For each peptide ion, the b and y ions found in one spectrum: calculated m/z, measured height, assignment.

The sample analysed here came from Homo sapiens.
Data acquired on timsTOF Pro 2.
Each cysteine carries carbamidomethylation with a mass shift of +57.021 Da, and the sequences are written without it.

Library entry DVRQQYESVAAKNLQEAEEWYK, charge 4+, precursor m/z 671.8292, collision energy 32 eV
1437.70, int 161 y11
1309.61, int 552 y10
1247.60, int 425 b11
1195.56, int 264 y9
1105.53, int 425 b9
1082.48, int 368 y8
1030.51, int 598 b18^2
1006.46, int 115 b8
954.42, int 448 y7
947.96, int 782 y16^2
930.47, int 506 b16^2
919.43, int 115 b7
883.44, int 724 y15^2
865.94, int 437 b15^2
839.93, int 586 y14^2
825.38, int 471 y6
801.92, int 609 b14^2
790.39, int 437 y13^2
790.38, int 1000 b6
754.87, int 747 y12^2
754.34, int 391 y5
688.35, int 310 b12^2
627.32, int 942 b5
625.30, int 540 y4
499.26, int 287 b4
496.26, int 448 y3
477.71, int 333 y7^2
460.22, int 287 b7^2
395.70, int 356 b6^2
371.20, int 138 b3
314.16, int 644 b5^2
310.18, int 402 y2

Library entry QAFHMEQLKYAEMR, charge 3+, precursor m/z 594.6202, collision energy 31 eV
1298.62, int 359 y10
1167.58, int 188 y9
1038.54, int 410 y8
985.46, int 179 b8
910.48, int 342 y7
872.37, int 179 b7
827.40, int 197 y13^2
797.40, int 367 y6
791.88, int 205 y12^2
744.31, int 103 b6
718.34, int 291 y11^2
669.30, int 1000 y5
649.82, int 376 y10^2
615.27, int 197 b5
506.24, int 496 y4
435.20, int 231 y3
399.20, int 85 y6^2
372.66, int 94 b6^2
306.16, int 248 y2
200.10, int 393 b2

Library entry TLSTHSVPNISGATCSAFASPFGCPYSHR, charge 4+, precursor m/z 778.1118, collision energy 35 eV
1583.71, int 203 y14
1496.67, int 288 y13
1425.64, int 102 y12
1278.57, int 373 y11
1207.53, int 85 y10
1194.61, int 93 b12
1137.59, int 195 b11
1120.50, int 356 y9
1050.56, int 288 b10
1030.44, int 458 y19^2
1023.45, int 297 y8
986.93, int 119 y18^2
937.47, int 356 b9
922.90, int 203 y16^2
876.38, int 186 y7
872.37, int 373 y15^2
823.43, int 424 b8
819.36, int 280 y6
792.36, int 220 y14^2
748.84, int 169 y13^2
726.38, int 331 b7
713.32, int 627 y12^2
683.85, int 220 b14^2
659.33, int 365 y5
639.79, int 186 y11^2
633.33, int 229 b13^2
627.31, int 212 b6
604.27, int 1000 y10^2
597.81, int 246 b12^2
569.30, int 263 b11^2
560.75, int 127 y9^2
540.28, int 229 b5
525.78, int 398 b10^2
512.23, int 568 y8^2
469.24, int 585 b9^2
438.69, int 203 y7^2
412.22, int 365 b8^2
403.22, int 415 b4
399.21, int 322 y3
363.69, int 373 b7^2
312.18, int 186 y2

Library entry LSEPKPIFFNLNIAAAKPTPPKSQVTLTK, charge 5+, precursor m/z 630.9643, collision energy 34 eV
1298.75, int 263 y24^2
1296.75, int 290 y12
1199.70, int 329 y11
1098.65, int 132 y10
1059.59, int 145 b9
1001.60, int 724 y9
912.52, int 329 b8
819.48, int 750 y16^2
783.96, int 145 y15^2
757.42, int 803 b13^2
748.45, int 500 y14^2
652.37, int 145 b6
600.35, int 447 y11^2
549.83, int 987 y10^2
530.30, int 934 b9^2
427.22, int 1000 b4
361.24, int 276 y3

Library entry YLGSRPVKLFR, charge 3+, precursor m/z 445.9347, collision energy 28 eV
759.49, int 449 y6
662.43, int 174 y5
586.87, int 681 y10^2
563.37, int 217 y4
530.32, int 1000 y9^2
501.81, int 145 y8^2
435.27, int 435 y3
380.25, int 565 y6^2
334.18, int 312 b3
322.19, int 246 y2

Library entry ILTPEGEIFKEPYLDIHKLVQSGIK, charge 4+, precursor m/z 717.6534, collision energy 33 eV
1270.69, int 191 y22^2
1232.68, int 151 b21^2
1157.64, int 309 y20^2
1064.61, int 72 y18^2
1062.57, int 138 b18^2
1008.07, int 388 y17^2
1000.53, int 335 b9
872.56, int 270 y8
805.97, int 92 y14^2
757.44, int 296 y13^2
744.46, int 283 y7
677.87, int 349 b12^2
675.91, int 243 y12^2
631.38, int 151 y6
561.85, int 1000 y10^2
505.31, int 329 y9^2
436.78, int 184 y8^2
404.25, int 283 y4
260.20, int 72 y2
227.18, int 322 b2

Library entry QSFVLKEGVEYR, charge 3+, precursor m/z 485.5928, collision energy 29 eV
993.54, int 114 y8
880.45, int 95 y7
752.36, int 990 y6
623.31, int 1000 y5
497.27, int 409 y8^2
467.22, int 114 y3
462.23, int 467 b4
440.73, int 400 y7^2
338.18, int 143 y2

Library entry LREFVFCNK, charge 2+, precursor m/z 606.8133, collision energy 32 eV
952.47, int 662 b7
792.44, int 446 b6
645.37, int 1000 b5
568.25, int 692 y4
546.30, int 954 b4
421.19, int 723 y3
270.19, int 723 b2
261.16, int 800 y2

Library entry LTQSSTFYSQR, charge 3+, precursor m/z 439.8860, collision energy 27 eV
765.38, int 550 b7
700.34, int 1000 y5
618.31, int 462 b6
602.78, int 400 y10^2
553.27, int 363 y4
517.26, int 137 b5
488.23, int 462 y8^2
390.21, int 688 y3
343.20, int 938 b3
175.12, int 913 y1

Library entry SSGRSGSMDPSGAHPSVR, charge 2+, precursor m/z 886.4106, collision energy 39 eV
907.47, int 573 y9
865.35, int 440 b9
750.32, int 947 b8
666.37, int 760 y6
595.33, int 293 y5
361.22, int 1000 y3

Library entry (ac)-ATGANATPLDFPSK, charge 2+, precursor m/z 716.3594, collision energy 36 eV
1217.62, int 91 y12
1160.59, int 200 y11
1101.52, int 182 b11
1089.56, int 591 y10
975.51, int 563 y9
904.48, int 318 y8
803.43, int 809 y7
706.38, int 100 y6
629.29, int 191 b7
593.29, int 91 y5
528.24, int 791 b6
478.27, int 336 y4
457.20, int 373 b5
343.16, int 1000 b4
331.20, int 691 y3
272.12, int 754 b3
234.14, int 382 y2

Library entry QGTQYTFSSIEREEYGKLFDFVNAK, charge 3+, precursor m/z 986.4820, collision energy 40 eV
1415.19, int 468 y24^2
1336.16, int 304 y22^2
1272.13, int 304 y21^2
1190.59, int 152 y20^2
1190.56, int 329 b20^2
1140.07, int 329 y19^2
1066.54, int 152 y18^2
979.50, int 1000 y16^2
953.51, int 380 y8
922.96, int 620 y15^2
910.41, int 127 b15^2
840.43, int 329 y7
715.87, int 190 y12^2
693.36, int 430 y6
651.35, int 253 y11^2
578.33, int 722 y5
431.26, int 443 y4
287.14, int 127 b3